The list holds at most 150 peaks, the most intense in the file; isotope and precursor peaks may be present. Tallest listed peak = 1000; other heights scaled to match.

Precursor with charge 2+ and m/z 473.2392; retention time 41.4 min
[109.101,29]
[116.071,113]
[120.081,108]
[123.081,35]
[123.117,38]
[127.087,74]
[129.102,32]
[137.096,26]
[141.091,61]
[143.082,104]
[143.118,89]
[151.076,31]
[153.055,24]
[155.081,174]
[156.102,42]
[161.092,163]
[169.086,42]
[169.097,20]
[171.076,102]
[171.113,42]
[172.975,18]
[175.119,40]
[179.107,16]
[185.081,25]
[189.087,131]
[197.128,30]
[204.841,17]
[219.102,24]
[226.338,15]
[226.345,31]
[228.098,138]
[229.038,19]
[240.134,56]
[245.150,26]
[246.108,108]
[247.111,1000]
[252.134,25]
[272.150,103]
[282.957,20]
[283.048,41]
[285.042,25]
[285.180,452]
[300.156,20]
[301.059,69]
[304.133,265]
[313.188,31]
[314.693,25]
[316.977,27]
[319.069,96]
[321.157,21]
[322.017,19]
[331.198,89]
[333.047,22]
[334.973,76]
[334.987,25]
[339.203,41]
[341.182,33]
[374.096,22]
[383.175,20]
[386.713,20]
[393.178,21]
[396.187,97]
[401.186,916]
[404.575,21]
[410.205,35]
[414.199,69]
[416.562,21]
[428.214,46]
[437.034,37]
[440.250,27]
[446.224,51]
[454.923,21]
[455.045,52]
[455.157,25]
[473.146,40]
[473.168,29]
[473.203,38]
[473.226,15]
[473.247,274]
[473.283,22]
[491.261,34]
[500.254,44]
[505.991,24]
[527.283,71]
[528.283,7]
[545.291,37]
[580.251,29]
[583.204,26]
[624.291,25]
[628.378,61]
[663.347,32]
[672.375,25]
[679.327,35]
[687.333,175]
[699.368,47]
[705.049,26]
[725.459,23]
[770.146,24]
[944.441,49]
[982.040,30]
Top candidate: STGISVPGPM
Probability: 99%
Close rivals: -
PTMs: none
Elemental formula: C40H68N10O14S
Theoretical neutral mass: 944.4637 Da
Precursor mass error: +0.1 ppm
Intensity explained: 49%
Bond coverage: 6 of 9
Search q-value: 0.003
Protein match: Collagen type I alpha 1 chain (COL1A1, A0A8C6G482)
Observed mass: 944.464 Da
Termini: one end was not made by the enzyme
Assignments: 127.087 [int PG-CO], 143.118 [int GI-CO], 155.081 [int PG], 161.092 [a2], 171.076 [b2-H2O], 171.113 [int GI], 189.087 [b2], 197.128 [int VP], 228.098 [b3-H2O], 246.108 [b3], 247.111 [y2], 252.134 [int PGP], 304.133 [y3], 341.182 [b4-H2O], 383.175 [y4-H2O], 401.186 [y4], 428.214 [b5-H2O], 446.224 [b5], 500.254 [y5], 527.283 [b6-H2O], 528.283 [b6-H2O 13C], 545.291 [b6], 699.368 [b8]

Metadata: Palaeoproteomic (ZooMS and shotgun LC-MS/MS) study of the Pleistocene faunal assemblage from a cave on the Tibetan Plateau, used to identify animal taxa and a hominin rib and to study Denisovan subsistence. Modern reference bones of mammal species living in or around the Tibetan Plateau were analysed by LC-MS/MS to build a collagen peptide reference database for taxonomic identification. Conditions of this sample: material: bone; setting: modern reference specimen. Proteolysis: trypsin. The spectra were recorded on Orbitrap Exploris 480.